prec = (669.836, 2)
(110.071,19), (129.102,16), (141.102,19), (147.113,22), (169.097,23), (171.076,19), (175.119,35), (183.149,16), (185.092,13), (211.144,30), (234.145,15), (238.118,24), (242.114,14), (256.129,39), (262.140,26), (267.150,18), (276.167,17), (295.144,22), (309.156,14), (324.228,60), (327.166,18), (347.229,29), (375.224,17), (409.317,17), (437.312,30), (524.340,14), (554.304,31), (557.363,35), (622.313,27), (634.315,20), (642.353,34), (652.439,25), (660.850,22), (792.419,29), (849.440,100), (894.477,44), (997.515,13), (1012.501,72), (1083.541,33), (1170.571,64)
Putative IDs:
* APSAYGGLSVSSSR, very strong, 99%
Modified residues: none; Calculated monoisotopic mass: 1337.6575 Da; Cleavages seen: 8 of 13; Observed mass: 1337.657 Da; Order taken from the database: G7-L8, S9-S13
Labelled peaks:
(110.071,19) "n/a", (129.102,16) "n/a", (141.102,19) "a(2)", (147.113,22) "n/a", (169.097,23) "b(2)", (171.076,19) "n/a", (175.119,35) "y(1)", (183.149,16) "n/a", (185.092,13) "PS internal", (211.144,30) "n/a", (234.145,15) "n/a", (238.118,24) "b(3)-18", (242.114,14) "n/a", (256.129,39) "b(3)", (262.140,26) "n/a", (267.150,18) "n/a", (276.167,17) "n/a", (295.144,22) "n/a", (309.156,14) "b(4)-18", (324.228,60) "n/a", (327.166,18) "b(4)", (347.229,29) "n/a", (375.224,17) "n/a", (409.317,17) "n/a", (437.312,30) "n/a", (524.340,14) "n/a", (554.304,31) "n/a", (557.363,35) "n/a", (622.313,27) "y(6)", (634.315,20) "y(13)^2", (642.353,34) "n/a", (652.439,25) "n/a", (660.850,22) "n/a", (792.419,29) "y(8)", (849.440,100) "y(9)", (894.477,44) "n/a", (997.515,13) "n/a", (1012.501,72) "y(10)", (1083.541,33) "y(11)", (1170.571,64) "y(12)"

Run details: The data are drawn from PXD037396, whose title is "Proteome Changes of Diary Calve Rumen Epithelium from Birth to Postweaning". The sample derives from Bos taurus. Sample details: strain: Holstein; material: rumen epithelium. The digest was prepared with trypsin. Instrument: Q Exactive HF; fragmentation: HCD.